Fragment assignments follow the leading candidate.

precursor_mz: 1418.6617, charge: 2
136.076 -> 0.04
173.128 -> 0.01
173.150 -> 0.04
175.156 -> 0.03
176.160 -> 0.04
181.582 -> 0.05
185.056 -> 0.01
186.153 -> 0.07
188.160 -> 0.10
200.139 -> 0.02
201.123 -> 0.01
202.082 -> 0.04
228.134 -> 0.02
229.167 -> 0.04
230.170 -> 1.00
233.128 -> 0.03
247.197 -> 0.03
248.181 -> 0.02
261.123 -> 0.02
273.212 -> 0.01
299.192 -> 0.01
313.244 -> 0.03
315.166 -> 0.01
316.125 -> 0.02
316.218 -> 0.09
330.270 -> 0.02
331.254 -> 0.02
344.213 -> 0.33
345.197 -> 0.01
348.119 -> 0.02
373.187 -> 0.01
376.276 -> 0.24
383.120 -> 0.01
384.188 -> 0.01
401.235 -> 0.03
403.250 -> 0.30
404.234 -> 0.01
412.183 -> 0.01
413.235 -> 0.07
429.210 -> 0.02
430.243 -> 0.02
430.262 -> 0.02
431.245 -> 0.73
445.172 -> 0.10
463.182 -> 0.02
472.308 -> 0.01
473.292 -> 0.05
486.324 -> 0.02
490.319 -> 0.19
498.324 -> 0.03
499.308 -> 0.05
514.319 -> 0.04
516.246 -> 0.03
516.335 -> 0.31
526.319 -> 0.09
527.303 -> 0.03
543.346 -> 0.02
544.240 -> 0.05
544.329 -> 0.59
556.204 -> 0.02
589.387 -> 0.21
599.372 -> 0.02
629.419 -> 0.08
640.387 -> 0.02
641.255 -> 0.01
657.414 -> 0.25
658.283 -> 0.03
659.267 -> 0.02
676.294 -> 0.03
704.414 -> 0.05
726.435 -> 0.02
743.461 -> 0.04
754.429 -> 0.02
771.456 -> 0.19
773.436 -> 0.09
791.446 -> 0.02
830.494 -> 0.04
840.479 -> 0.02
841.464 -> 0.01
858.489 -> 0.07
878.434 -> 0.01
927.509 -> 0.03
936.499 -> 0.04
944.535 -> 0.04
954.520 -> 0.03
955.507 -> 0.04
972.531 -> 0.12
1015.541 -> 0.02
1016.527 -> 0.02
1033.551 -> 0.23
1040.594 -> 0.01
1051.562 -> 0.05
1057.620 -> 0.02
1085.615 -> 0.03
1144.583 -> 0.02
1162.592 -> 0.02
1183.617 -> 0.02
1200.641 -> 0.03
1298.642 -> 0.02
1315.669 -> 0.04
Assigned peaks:
m/z 230.170: intact tag
m/z 431.245: b2
m/z 544.329: b3
m/z 344.213: b1
m/z 516.335: a3
m/z 403.250: a2
m/z 657.414: b4
m/z 376.276: y1
m/z 1033.551: y7-H3PO4
m/z 589.387: y3
m/z 490.319: y2
m/z 771.456: b5
m/z 972.531: b7
m/z 316.218: a1
m/z 773.436: y5-H3PO4
m/z 526.319: b3-H2O
m/z 629.419: a4
m/z 413.235: b2-H2O
m/z 858.489: b6
m/z 473.292: y2-NH3
m/z 704.414: y4
m/z 202.082: int. NS
m/z 955.507: b7-NH3
m/z 830.494: a6
m/z 936.499: y6-H3PO4
m/z 944.535: a7
m/z 743.461: a5
m/z 1315.669: b10
m/z 136.076: imm(Y)
m/z 1200.641: b9
m/z 233.128: int. PY-CO
m/z 954.520: b7-H2O
m/z 527.303: b3-NH3
m/z 1085.615: b8
m/z 754.429: b5-NH3
m/z 1057.620: a8
m/z 228.134: int. IN
m/z 200.139: int. IN-CO
m/z 1162.592: y8-H3PO4
m/z 261.123: int. PY
m/z 1183.617: b9-NH3
m/z 840.479: b6-H2O
m/z 1298.642: b10-NH3
m/z 429.210: int. INSN
m/z 640.387: b4-NH3
m/z 316.125: int. NSN
m/z 315.166: int. INS
m/z 841.464: b6-NH3
m/z 201.123: int. SL
m/z 173.128: int. SL-CO
m/z 472.308: y2-H2O
Interpretation: [TMT6plex]-NSLINSNIDDC[Carbamidomethyl]TEPYS[Phospho]DVNK[TMT6plex]
ID confidence: toss-up
Could also be: [TMT6plex]-NSLINSNIDDC[Carbamidomethyl]T[Phospho]EPYSDVNK[TMT6plex] [toss-up]
Protein: Uncharacterized protein (PF3D7_1362700, C0H5K2)
Protein positions: 687-706

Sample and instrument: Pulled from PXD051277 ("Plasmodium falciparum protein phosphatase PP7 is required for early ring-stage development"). Species: Plasmodium falciparum 3D7. The sample: strain: 3D7 DiCre PP7-HA:loxP; material: schizonts (saponin-lysed parasite pellet); medium: RPMI 1640 with Albumax II in human erythrocytes; extract: SMOAC phosphopeptide enrichment, basic reversed-phase fractionation; tmt channels: vehicle (DMSO) vs rapamycin-induced PP7 disruption, 5 each; fraction: fraction 4. Cleaved with trypsin. Instrument: Orbitrap Eclipse (fragmentation by HCD).